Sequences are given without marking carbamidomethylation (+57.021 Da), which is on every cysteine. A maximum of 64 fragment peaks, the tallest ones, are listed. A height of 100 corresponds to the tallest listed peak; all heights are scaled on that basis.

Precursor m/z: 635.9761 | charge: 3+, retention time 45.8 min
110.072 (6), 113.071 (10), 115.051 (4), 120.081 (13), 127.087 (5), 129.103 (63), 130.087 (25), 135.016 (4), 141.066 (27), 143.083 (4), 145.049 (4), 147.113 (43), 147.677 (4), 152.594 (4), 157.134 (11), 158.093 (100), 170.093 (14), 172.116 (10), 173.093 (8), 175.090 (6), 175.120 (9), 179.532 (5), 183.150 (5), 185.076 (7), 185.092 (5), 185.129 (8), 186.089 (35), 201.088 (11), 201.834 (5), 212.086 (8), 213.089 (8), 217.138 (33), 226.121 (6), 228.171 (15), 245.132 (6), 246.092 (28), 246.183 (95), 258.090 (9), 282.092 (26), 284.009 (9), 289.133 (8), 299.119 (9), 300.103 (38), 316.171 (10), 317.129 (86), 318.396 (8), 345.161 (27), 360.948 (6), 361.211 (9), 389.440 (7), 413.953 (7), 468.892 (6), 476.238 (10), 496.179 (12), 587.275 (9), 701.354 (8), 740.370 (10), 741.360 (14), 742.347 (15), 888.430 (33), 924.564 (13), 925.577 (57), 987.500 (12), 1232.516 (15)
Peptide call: NAMLAETSTVFHQN[Deamidated]DVK, 95%
Theoretical neutral mass: 1904.8938 Da
Error: +6.6 ppm
Protein: Transmembrane protein 70, mitochondrial (TMEM70, Q9BUB7)
Stretches of unproven order: N1-A2, L4-T9, H12-Q13
Assignments: 147.113 [y(1)+], 246.183 [y(2)+], 361.211 [y(3)+], 476.238 [y(4)+], 741.360 [y(6)+], 888.430 [y(7)+], 987.500 [y(8)+], 186.089 [b(2)+], 317.129 [b(3)+], 129.103 [y(1)-H2O+], 130.087 [y(1)-NH3+], 228.171 [y(2)-H2O+], 587.275 [y(5)-NH3+], 299.119 [b(3)-H2O+], 300.103 [b(3)-NH3+], 158.093 [a(2)+], 289.133 [a(3)+], 157.134 [int LA-CO], 173.093 [int AE-CO], 185.129 [int LA], 201.088 [int AE], 217.138 [int ML-CO], 245.132 [int ML], 316.171 [int AML], 496.179 [int HQN[Deamidated]D], 110.072 [imm. H], 120.081 [imm. F]

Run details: Sample species: Homo sapiens. Which fragmentation method? HCD.